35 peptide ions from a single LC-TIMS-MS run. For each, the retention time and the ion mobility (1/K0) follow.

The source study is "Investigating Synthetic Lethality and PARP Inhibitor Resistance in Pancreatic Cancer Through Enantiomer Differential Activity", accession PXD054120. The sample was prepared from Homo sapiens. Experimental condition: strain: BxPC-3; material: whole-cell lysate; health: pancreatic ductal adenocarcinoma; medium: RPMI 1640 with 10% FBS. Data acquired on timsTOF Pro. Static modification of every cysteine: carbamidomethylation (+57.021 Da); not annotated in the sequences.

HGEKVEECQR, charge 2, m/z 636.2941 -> 1/K0 0.919, RT 7.2 min
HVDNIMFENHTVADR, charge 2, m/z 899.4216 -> 1/K0 1.116, RT 24.2 min
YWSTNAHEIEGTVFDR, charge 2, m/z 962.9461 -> 1/K0 1.148, RT 35.5 min
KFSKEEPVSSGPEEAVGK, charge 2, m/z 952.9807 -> 1/K0 1.121, RT 18.2 min
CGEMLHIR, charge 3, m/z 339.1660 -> 1/K0 0.713, RT 20.5 min
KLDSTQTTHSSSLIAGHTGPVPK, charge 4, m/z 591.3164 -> 1/K0 0.907, RT 20.4 min
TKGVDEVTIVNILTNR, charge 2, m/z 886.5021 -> 1/K0 1.111, RT 42.9 min
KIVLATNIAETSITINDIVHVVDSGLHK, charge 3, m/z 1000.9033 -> 1/K0 1.228, RT 54.5 min
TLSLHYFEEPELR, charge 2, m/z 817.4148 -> 1/K0 1.080, RT 38.0 min
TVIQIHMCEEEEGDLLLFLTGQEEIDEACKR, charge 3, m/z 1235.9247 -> 1/K0 1.359, RT 58.5 min
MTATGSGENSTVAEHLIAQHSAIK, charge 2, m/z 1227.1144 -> 1/K0 1.300, RT 28.5 min
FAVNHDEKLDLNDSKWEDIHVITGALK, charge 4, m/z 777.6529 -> 1/K0 0.983, RT 39.9 min
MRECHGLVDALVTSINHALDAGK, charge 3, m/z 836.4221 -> 1/K0 1.089, RT 48.5 min
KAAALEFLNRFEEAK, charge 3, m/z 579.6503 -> 1/K0 0.882, RT 36.7 min
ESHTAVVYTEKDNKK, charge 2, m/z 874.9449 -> 1/K0 1.147, RT 7.5 min
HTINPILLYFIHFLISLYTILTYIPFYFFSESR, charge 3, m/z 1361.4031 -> 1/K0 1.205, RT 58.9 min
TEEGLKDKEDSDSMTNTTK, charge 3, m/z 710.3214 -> 1/K0 0.899, RT 15.1 min
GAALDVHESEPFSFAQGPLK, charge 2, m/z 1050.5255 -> 1/K0 1.233, RT 39.7 min
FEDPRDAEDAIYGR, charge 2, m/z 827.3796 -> 1/K0 1.026, RT 31.2 min
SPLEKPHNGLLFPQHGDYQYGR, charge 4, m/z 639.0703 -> 1/K0 0.941, RT 27.6 min
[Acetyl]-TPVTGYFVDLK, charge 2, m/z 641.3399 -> 1/K0 0.938, RT 25.5 min
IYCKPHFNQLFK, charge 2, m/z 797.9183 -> 1/K0 1.080, RT 26.6 min
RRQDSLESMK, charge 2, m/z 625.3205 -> 1/K0 0.934, RT 11.5 min
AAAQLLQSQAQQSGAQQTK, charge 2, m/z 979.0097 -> 1/K0 1.146, RT 22.5 min
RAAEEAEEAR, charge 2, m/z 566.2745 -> 1/K0 0.888, RT 7.4 min
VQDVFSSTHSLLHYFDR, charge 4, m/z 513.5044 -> 1/K0 0.837, RT 43.4 min
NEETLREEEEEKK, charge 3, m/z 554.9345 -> 1/K0 0.798, RT 12.4 min
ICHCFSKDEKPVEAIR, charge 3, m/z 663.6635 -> 1/K0 0.930, RT 19.2 min
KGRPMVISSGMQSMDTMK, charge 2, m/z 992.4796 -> 1/K0 1.160, RT 25.4 min
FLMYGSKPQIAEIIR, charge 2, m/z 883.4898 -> 1/K0 1.143, RT 40.0 min
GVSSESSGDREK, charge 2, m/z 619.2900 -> 1/K0 0.908, RT 7.2 min
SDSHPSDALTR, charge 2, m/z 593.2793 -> 1/K0 0.894, RT 13.6 min
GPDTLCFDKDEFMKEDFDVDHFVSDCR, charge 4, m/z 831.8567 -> 1/K0 0.993, RT 44.1 min
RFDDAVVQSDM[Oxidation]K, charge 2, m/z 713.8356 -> 1/K0 0.981, RT 19.4 min
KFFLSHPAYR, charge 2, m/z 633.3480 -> 1/K0 0.951, RT 21.5 min